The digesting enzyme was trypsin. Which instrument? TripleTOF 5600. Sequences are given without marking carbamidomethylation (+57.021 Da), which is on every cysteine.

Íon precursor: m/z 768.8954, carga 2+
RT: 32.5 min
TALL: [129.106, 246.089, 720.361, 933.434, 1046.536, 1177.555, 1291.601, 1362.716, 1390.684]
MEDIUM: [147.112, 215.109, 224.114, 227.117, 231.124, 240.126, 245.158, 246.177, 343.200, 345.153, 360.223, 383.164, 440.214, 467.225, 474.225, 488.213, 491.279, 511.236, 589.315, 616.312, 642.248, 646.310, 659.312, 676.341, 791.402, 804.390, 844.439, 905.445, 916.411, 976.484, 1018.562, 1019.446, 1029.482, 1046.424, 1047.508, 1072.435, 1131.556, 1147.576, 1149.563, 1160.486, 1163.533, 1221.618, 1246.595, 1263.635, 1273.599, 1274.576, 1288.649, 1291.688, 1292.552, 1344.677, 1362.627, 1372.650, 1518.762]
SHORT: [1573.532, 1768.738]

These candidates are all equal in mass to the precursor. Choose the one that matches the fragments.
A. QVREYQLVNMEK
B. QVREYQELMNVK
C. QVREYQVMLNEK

B
Matched b and y ions per candidate: 4 for A, 12 for B and 5 for C.

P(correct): 99%
Matched peaks:
ion	m/z
b7	933.434
b8	1046.536
b11	1390.684
b9	1177.555
b10	1291.601
internal MN	246.089
y1	147.112
y2	246.177
y3	360.223
a7	905.445
b10-NH3	1274.576
b5	676.341
b8-NH3	1029.482
b11-H2O	1372.650
b7-NH3	916.411
b6	804.390
y3-NH3	343.200
b7^2	467.225
b10^2	646.310
internal ELMN	488.213
b5-NH3	659.312
y7-NH3	844.439
a9	1149.563
b10-H2O	1273.599